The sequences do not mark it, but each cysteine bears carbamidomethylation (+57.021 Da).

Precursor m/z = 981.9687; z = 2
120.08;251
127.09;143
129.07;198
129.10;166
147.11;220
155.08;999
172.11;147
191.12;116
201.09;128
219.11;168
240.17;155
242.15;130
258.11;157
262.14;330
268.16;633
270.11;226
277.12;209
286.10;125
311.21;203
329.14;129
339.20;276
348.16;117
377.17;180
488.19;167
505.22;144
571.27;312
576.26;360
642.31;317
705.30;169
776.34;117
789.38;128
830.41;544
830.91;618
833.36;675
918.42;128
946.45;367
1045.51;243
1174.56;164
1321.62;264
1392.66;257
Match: TSDPGLAFEVIGAEAQDDK
Match probability: 0.99
Close rivals: n/a
Molecular formula: C84H131N21O33
Monoisotopic mass: 1961.9218 Da
Mass error: +0.5 ppm
From protein: Secreted protein (Bm1_13345, A8P0A7)
Protein positions: 20-38
Order not shown by the fragments: T1-D3, P4-L6
Ion assignments:
PG internal 155.08
y8 833.36
PGL internal 268.16
y16 2+ isotope 830.91
y16 2+ 830.41
y9 946.45
y5 576.26
y2 262.14
b7 642.31
b6 571.27
PGLA internal 339.20
y12 1321.62
y13 1392.66
imm. F 120.08
y10 1045.51
DPG internal 270.11
y1 147.11
FE internal 277.12
GA internal 129.07
y3 377.17
y6 705.30
AF internal 219.11
y4-NH3 488.19
y1-H2O 129.10
y11 1174.56
GAE internal 258.11
y4 505.22
PG-CO internal 127.09
GLA internal 242.15
EAQ internal 329.14
AE internal 201.09
b9 918.42
b8 789.38
b3-H2O 286.10
AFE internal 348.16
y7 776.34
AF-CO internal 191.12

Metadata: This sample is of Brugia malayi origin. Protease for the digest: trypsin. Data were collected with HCD fragmentation on Q Exactive.